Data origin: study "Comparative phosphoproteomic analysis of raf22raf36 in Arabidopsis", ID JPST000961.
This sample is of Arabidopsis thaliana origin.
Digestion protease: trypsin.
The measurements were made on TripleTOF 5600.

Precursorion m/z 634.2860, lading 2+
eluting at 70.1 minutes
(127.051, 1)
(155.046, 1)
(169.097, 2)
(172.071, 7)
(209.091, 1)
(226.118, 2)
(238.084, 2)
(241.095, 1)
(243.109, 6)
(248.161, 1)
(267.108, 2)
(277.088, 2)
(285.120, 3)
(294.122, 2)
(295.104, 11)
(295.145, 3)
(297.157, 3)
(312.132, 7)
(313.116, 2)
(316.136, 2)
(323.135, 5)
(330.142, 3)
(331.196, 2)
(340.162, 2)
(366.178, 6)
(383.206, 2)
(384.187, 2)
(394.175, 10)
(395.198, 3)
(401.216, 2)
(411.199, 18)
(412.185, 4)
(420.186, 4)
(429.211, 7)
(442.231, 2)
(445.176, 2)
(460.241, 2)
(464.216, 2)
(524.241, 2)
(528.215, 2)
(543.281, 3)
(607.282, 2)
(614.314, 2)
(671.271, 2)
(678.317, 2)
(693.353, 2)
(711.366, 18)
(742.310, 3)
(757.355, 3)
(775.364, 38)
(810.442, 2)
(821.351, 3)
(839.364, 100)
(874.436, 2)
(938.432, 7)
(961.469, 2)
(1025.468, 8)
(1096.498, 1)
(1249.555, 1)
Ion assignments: 155.05 -> b2-NH3; 169.10 -> internal-PA; 172.07 -> b2; 243.11 -> b3; 248.16 -> y2; 312.13 -> b4-H2O; 313.12 -> b4-NH3; 330.14 -> b4; 331.20 -> y3-CH4SO; 395.20 -> y3; 401.22 -> a5; 411.20 -> b5-H2O; 412.19 -> b5-NH3; 420.19 -> y7++; 429.21 -> b5; 445.18 -> internal-PAM(+15.99)E; 460.24 -> y4-CH4SO; 524.24 -> y4; 671.27 -> y5; 678.32 -> y6-CH4SO; 742.31 -> y6; 775.36 -> y7-CH4SO; 821.35 -> y7-H2O; 839.36 -> y7; 874.44 -> y8-CH4SO; 938.43 -> y8; 961.47 -> y9-CH4SO; 1025.47 -> y9; 1096.50 -> y10
Top hit: GNASVPAM(+15.99)EM(+15.99)TK (high)
Chemical formula: C50H86N14O20S2
Error: -0.8 ppm
Share of listed intensity explained: 71%
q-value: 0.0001
Measured neutral mass: 1266.557 Da
Order not shown by the fragments: G1-N2, T11-K12